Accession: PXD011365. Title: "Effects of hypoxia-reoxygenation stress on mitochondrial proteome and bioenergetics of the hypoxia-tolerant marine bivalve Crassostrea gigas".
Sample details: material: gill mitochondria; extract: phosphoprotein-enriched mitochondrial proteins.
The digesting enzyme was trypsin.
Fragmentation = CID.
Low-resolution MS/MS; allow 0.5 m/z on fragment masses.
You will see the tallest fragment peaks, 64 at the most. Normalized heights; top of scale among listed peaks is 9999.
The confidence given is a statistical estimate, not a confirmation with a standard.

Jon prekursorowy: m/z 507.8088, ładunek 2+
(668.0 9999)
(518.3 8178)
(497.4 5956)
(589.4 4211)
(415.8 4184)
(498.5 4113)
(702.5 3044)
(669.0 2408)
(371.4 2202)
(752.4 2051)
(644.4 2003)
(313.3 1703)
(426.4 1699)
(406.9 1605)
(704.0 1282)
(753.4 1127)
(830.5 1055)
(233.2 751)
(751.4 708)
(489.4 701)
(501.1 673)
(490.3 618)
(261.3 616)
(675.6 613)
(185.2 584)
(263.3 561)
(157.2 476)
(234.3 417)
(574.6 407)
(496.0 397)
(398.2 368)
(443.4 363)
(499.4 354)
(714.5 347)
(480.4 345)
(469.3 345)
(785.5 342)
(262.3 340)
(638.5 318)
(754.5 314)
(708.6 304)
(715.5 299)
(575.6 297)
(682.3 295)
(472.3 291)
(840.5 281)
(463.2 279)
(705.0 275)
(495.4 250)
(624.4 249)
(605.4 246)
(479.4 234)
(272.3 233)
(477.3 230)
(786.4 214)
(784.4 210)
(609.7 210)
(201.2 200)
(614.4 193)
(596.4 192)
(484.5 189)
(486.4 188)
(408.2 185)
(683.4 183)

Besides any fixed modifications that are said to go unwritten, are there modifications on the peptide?
No reportable modification.

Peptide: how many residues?
Length: 9 residues.

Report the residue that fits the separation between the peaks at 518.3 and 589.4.
The separation is 71.1, consistent with alanine (A) at residue mass 71.0.

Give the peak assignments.
ion	m/z
y3	371.4
y4	518.3
y5	589.4
y6	702.5
y7	830.5
y7++	415.8
b2	185.2
b3	313.3
b4	426.4
b5	497.4
b6	644.4
b8	840.5
b5-H2O	479.4
b5-NH3	480.4
a5	469.3

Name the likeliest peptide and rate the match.
AIQIAFPVR [very high]

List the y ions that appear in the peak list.
y3, y4, y5, y6 and y7.

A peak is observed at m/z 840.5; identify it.
Peak m/z 840.5 -> b8: the first 8 residues (AIQIAFPV), charge 1+.

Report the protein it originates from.
28S ribosomal protein S22, mitochondrial (A0A8W8MUT8), residues 178 to 186; the same sequence is also encoded elsewhere (other genes: 3).